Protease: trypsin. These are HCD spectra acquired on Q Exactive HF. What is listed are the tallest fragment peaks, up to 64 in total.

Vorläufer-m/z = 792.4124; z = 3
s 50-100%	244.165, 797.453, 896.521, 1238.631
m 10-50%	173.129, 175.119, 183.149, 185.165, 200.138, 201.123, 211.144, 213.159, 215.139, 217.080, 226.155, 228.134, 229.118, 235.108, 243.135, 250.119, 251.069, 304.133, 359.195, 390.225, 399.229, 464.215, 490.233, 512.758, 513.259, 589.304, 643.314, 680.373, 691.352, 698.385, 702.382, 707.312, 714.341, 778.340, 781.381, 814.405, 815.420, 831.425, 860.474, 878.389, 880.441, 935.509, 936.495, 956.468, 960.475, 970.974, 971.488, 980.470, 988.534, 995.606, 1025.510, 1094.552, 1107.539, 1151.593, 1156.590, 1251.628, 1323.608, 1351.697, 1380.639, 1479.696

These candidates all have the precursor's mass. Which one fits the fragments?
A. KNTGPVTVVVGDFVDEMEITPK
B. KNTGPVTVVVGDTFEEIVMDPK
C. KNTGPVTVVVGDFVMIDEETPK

Result: B, KNTGPVTVVVGDTFEEIVMDPK.

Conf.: confident, 99%
Peak identities: 244.165 y2 +PK, 359.195 y3 +D, 490.233 y4 +M, 589.304 y5 +V, 702.382 y6 +I, 831.425 y7 +E, 960.475 y8 +E, 1107.539 y9 +F, 1323.608 y11 +DT, 1380.639 y12 +G, 1479.696 y13 +V, 698.385 b7, 797.453 b8 +V, 399.229 b8++, 896.521 b9 +V, 995.606 b10 +V, 226.155 y2-H2O, 814.405 y7-NH3, 781.381 y14-NH3++, 680.373 b7-H2O, 390.225 b8-H2O++